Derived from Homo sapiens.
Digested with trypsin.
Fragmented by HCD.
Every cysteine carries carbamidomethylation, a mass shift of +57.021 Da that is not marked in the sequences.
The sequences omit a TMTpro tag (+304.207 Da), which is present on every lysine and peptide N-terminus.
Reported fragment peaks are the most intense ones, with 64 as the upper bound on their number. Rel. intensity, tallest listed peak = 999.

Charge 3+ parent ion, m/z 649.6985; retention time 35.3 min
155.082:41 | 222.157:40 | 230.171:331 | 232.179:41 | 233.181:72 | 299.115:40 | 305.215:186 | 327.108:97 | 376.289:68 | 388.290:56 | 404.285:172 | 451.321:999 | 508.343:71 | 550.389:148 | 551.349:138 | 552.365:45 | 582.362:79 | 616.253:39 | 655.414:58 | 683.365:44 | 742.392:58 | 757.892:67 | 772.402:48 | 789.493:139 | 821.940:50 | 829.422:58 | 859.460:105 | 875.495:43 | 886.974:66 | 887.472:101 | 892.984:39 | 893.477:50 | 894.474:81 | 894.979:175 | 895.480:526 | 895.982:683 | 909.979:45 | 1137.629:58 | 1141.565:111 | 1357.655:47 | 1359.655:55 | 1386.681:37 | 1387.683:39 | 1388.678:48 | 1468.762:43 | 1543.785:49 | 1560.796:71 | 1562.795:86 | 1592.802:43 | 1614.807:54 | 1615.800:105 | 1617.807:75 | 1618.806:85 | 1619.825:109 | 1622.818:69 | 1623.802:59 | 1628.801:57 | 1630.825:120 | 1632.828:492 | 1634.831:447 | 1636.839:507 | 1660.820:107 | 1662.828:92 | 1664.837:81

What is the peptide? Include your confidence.
VFVRPTNSCMK
Chance of being right: 99%

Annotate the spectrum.
451.321 is y1; 582.362 is y2; 742.392 is y3; 829.422 is y4; 1141.565 is y7; 1543.785 is y10; 772.402 is y10^2; 404.285 is b1; 551.349 is b2; 683.365 is b9^2; 789.493 is b4-17; 376.289 is a1; 305.215 is tag ion